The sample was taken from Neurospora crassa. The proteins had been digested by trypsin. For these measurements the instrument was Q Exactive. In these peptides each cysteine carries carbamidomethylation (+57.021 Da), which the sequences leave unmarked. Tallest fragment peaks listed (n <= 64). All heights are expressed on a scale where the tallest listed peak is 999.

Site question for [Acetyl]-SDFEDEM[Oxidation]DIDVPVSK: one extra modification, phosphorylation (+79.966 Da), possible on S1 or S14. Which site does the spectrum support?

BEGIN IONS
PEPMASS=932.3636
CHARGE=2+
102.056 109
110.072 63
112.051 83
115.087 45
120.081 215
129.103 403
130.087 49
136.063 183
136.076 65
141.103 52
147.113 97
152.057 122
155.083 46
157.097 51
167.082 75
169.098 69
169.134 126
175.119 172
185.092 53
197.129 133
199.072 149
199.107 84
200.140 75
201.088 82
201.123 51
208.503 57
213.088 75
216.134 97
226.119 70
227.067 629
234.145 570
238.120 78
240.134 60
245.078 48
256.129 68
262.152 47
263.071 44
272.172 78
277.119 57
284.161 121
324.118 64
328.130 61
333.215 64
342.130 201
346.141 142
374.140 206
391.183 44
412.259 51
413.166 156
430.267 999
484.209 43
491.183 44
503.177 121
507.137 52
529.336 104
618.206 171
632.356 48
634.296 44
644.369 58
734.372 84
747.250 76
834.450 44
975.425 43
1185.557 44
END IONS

When tested against y_2 at 234.145, y_4 at 430.267 and y_5 at 529.336, the placement at S1 holds and the placement at S14 does not. The site is S1, that is, [Acetyl]-S[Phospho]DFEDEM[Oxidation]DIDVPVSK.

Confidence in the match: high, 99%
Explained peaks: 147.11 is y_1 | 234.15 is y_2 | 333.22 is y_3 | 430.27 is y_4 | 529.34 is y_5 | 644.37 is y_6 | 129.10 is y_1-H2O | 130.09 is y_1-NH3 | 216.13 is y_2-H2O | 412.26 is y_4-H2O | 227.07 is b_2-H3PO4 | 374.14 is b_3-H3PO4 | 503.18 is b_4-H3PO4 | 618.21 is b_5-H3PO4 | 747.25 is b_6-H3PO4 | 169.13 is internal VP-CO | 197.13 is internal VP | 245.08 is internal ED | 263.07 is internal M[Oxidation]D | 277.12 is internal FE | 284.16 is internal PVS | 491.18 is internal M[Oxidation]DID | 507.14 is internal DEM[Oxidation]D | 102.06 is immonium E | 120.08 is immonium F